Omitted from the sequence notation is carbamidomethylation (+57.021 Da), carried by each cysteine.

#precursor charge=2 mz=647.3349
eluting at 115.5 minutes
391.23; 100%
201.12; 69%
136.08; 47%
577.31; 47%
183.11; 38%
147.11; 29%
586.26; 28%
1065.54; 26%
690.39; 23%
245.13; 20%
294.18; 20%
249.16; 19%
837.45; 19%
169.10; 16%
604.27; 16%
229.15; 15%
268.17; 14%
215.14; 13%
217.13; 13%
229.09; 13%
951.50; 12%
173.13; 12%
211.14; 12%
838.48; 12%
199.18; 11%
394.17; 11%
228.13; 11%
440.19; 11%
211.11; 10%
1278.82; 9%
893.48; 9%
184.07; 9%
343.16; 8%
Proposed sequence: EVNNFLWPFK (0.99)
Error: -0.1 ppm
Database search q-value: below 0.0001
Residues the ladder does not order: E1-V2
Ion assignments: y(3) = 391.23 | a(2) = 201.12 | y(4) = 577.31 | y(1) = 147.11 | b(5)-H2O = 586.26 | y(8) = 1065.54 | y(5) = 690.39 | internal-PF = 245.13 | y(2) = 294.18 | y(6) = 837.45 | b(5) = 604.27 | internal-PF-CO = 217.13 | internal-NN = 229.09 | y(7) = 951.50 | b(2)-H2O = 211.11 | b(3) = 343.16

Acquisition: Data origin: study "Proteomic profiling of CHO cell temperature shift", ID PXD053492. The sample analysed here came from Cricetulus griseus. Sample details: strain: CHO-K1 (monoclonal antibody producing); material: cells; medium: SFM-II; treatment: temperature shift to 31 °C. Proteolytic enzyme: trypsin. The fragmentation method was HCD, and the measurements were made on Orbitrap Eclipse.